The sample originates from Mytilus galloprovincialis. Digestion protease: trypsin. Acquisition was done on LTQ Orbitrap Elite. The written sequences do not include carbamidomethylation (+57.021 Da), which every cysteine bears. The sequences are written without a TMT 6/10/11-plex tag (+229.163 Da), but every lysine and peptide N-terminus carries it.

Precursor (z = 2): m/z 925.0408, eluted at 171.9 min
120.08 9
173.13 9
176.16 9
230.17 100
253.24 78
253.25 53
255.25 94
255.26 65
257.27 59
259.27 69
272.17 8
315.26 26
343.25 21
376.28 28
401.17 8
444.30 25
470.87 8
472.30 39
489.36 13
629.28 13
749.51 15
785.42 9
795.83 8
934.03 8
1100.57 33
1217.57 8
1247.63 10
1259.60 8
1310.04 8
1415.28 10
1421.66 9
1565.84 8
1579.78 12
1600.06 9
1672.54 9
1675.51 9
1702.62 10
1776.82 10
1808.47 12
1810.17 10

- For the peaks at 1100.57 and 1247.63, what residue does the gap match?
  They sit 147.06 apart, and that matches phenylalanine (F) (residue mass 147.07).

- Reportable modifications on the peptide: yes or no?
  No.

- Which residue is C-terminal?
  K (lysine).

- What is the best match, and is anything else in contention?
  * LEPSESIDFLLK (prob. 99%)

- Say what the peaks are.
  230.17	cleaved tag
472.30	b2
1100.57	b8
376.28	y1
315.26	a1
444.30	a2
343.25	b1
749.51	y4
489.36	y2
629.28	internal PSESID
1247.63	b9
785.42	b5
120.08	imm F
401.17	internal PSES

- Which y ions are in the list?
  y1, y2 and y4.